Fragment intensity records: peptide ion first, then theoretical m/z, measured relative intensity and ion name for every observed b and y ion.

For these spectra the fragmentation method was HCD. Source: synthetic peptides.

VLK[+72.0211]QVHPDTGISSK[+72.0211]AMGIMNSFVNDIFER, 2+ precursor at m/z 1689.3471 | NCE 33
175.1190 : 30 y1
413.2758 : 93 b3
541.3344 : 70 b4
564.3140 : 93 y4
640.4028 : 54 b5
777.4617 : 100 b6
989.5414 : 43 b8
1541.7417 : 36 y13

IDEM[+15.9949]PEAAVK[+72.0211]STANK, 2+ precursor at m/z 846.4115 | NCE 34
147.1128 : 14 y1
229.1183 : 37 b2
261.1557 : 11 y2
332.1928 : 10 y3
358.1609 : 58 b3
433.2405 : 9 y4
505.1963 : 19 b4
520.2725 : 29 y5
594.3170 : 15 y11^2+
720.3887 : 33 y6
802.3287 : 4 b7
819.4570 : 18 y7
890.4942 : 22 y8
961.5313 : 24 y9
1090.5739 : 7 y10
1187.6266 : 100 y11
1334.6620 : 3 y12

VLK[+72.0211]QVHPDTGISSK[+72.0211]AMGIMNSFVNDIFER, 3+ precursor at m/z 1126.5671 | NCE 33
175.1190 : 29 y1
226.1186 : 17 y3^2+
304.1616 : 15 y2
413.2758 : 19 b3
451.2299 : 38 y3
564.3140 : 40 y4
777.4617 : 36 b6
793.3839 : 32 y6
892.4523 : 21 y7
1039.5208 : 30 y8
1240.5957 : 74 y10
1260.6947 : 35 b11
1371.6361 : 100 y11
1541.7417 : 38 y13

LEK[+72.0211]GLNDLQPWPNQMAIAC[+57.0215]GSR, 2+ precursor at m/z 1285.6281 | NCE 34
175.1190 : 100 y1
319.1725 : 20 y3
443.2500 : 31 b3
500.2715 : 20 b4
727.3985 : 18 b6
1705.8544 : 40 b14

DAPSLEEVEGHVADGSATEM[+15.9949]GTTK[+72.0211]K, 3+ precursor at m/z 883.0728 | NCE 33
147.1128 : 45 y1
187.0713 : 51 b2
284.1241 : 13 b3
347.2289 : 58 y2
448.2766 : 56 y3
492.2393 : 15 y8^2+
549.3243 : 17 y4
606.3457 : 70 y5
632.2962 : 14 b12^2+
753.3811 : 57 y6
810.8803 : 13 y15^2+
839.3911 : 22 y16^2+
841.3938 : 28 b8
882.4237 : 52 y7
903.9124 : 23 y17^2+
953.4465 : 27 y18^2+
983.4714 : 79 y8
1017.9678 : 42 y19^2+
1054.5085 : 38 y9
1082.4891 : 65 y20^2+
1139.0311 : 42 y21^2+
1141.5405 : 37 y10
1182.5472 : 36 y22^2+
1198.5620 : 83 y11
1231.0736 : 25 y23^2+
1263.5852 : 28 b12
1313.5890 : 68 y12
1384.6261 : 100 y13
1483.6945 : 44 y14

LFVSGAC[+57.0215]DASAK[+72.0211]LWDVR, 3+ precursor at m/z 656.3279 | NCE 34
175.1190 : 54 y1
261.1598 : 38 b2
274.1874 : 100 y2
360.2282 : 4 b3
389.2143 : 25 y3
575.2936 : 43 y4
688.3777 : 34 y5
888.4938 : 25 y6
959.5309 : 15 y7
1046.5629 : 18 y8

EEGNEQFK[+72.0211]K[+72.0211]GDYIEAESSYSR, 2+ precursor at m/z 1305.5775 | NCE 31
175.1190 : 17 y1
262.1510 : 19 y2
425.2143 : 9 y3
430.1569 : 16 b4
512.2463 : 20 y4
559.1995 : 17 b5
599.2784 : 54 y5
687.2580 : 5 b6
728.3210 : 38 y6
799.3581 : 37 y7
834.3264 : 12 b7
928.4007 : 54 y8
1034.4425 : 11 b8
1041.4847 : 22 y9
1204.5481 : 18 y10
1218.5217 : 3 b20^2+
1234.5586 : 3 b9
1319.5750 : 1 y11
1376.5964 : 100 y12
1406.6071 : 6 b11
1576.7125 : 58 y13
1776.8286 : 5 y14
1923.8971 : 7 y15

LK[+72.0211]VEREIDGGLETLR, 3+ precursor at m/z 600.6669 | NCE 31
175.1190 : 42 y1
288.2030 : 7 y2
314.2074 : 47 b2
349.7134 : 3 b5^2+
389.2507 : 17 y3
413.2758 : 6 b3
414.2347 : 26 b6^2+
487.2693 : 9 y9^2+
518.2933 : 15 y4
528.2902 : 4 b8^2+
556.8010 : 1 b9^2+
585.3117 : 3 b10^2+
629.8411 : 6 y11^2+
688.3988 : 8 y6
694.3624 : 13 y12^2+
698.4196 : 1 b5
743.8966 : 100 y13^2+
745.4203 : 43 y7
827.4622 : 21 b6
843.9547 : 28 y14^2+
860.4472 : 22 y8
973.5313 : 5 y9
1055.5731 : 3 b8
1102.5739 : 1 y10
1112.5946 : 1 b9
1169.6161 : 1 b10

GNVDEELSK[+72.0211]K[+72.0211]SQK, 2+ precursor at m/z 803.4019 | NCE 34
147.1128 : 38 y1
172.0717 : 100 b2
271.1401 : 15 b3
275.1714 : 9 y2
362.2034 : 54 y3
386.1670 : 10 b4
562.3195 : 57 y4
644.2522 : 10 b6
757.3363 : 8 b7
762.4356 : 29 y5
849.4677 : 98 y6
962.5517 : 63 y7
1091.5942 : 44 y8
1220.6368 : 28 y9
1335.6638 : 58 y10
1434.7322 : 5 y11

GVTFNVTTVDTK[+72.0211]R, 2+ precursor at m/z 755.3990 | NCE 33
157.0972 : 9 b2
175.1190 : 10 y1
258.1448 : 15 b3
375.2350 : 3 y2
405.2133 : 2 b4
476.2827 : 20 y3
519.2562 : 3 b5
591.3097 : 16 y4
618.3246 : 4 b6
690.3781 : 14 y5
719.3723 : 1 b7
791.4258 : 31 y6
892.4734 : 100 y7
991.5419 : 31 y8
1105.5848 : 41 y9
1252.6532 : 12 y10
1353.7009 : 4 y11